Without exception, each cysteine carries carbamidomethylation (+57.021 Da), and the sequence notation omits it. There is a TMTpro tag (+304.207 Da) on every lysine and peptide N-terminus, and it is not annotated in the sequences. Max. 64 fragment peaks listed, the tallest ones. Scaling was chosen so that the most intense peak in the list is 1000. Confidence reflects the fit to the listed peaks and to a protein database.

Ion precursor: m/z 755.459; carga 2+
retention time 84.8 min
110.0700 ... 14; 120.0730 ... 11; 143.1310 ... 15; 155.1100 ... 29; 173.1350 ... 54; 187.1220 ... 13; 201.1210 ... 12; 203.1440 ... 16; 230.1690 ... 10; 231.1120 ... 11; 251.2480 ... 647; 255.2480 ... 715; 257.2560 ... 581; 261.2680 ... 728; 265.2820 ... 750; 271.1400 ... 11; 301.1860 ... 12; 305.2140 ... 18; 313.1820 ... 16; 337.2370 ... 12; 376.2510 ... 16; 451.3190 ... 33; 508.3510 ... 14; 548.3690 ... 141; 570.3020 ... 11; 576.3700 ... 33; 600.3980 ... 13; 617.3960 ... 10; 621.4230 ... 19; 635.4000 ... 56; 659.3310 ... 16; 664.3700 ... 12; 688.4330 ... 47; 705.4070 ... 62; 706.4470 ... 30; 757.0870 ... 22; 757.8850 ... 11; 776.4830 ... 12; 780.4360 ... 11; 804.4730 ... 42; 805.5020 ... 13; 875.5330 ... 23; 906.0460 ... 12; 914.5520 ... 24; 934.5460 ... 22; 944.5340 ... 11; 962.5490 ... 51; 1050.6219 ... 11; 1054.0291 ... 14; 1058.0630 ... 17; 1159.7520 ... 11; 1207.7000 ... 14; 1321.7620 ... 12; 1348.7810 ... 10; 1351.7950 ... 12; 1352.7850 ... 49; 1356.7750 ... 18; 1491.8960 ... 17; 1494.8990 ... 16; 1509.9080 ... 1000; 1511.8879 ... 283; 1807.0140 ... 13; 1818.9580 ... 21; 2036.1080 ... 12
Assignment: ASLEVASPK
Confidence: 0.90
Mods: only the fixed ones; Chemical formula: C55[13C]14H118N12[15N]4O20; Intensity explained: 27%; Cleavages seen: 7 of 8; Neutral mass: 1508.903 Da; Residues the ladder does not order: S2-L3
Fragment annotation: 451.3190 -> y1 +K | 548.3690 -> y2 +P | 635.4000 -> y3 +S | 706.4470 -> y4 +A | 805.5020 -> y5 +V | 934.5460 -> y6 +E | 376.2510 -> b1 +A | 576.3700 -> b3 +SL | 705.4070 -> b4 +E | 804.4730 -> b5 +V | 875.5330 -> b6 +A | 962.5490 -> b7 +S | 617.3960 -> y3-H2O | 688.4330 -> y4-H2O | 944.5340 -> b7-H2O | 776.4830 -> a5 | 1509.9080 -> p | 305.2140 -> whole tag

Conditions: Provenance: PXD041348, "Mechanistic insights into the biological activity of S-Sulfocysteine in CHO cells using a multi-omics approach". Organism: Cricetulus griseus. Experimental condition: run type: fraction series; strain: CHO-K1 GS; material: cells; extract: tryptic peptides, high pH reversed-phase fraction; fraction: fraction 3. Proteolytic enzyme: trypsin. Measured on timsTOF Pro.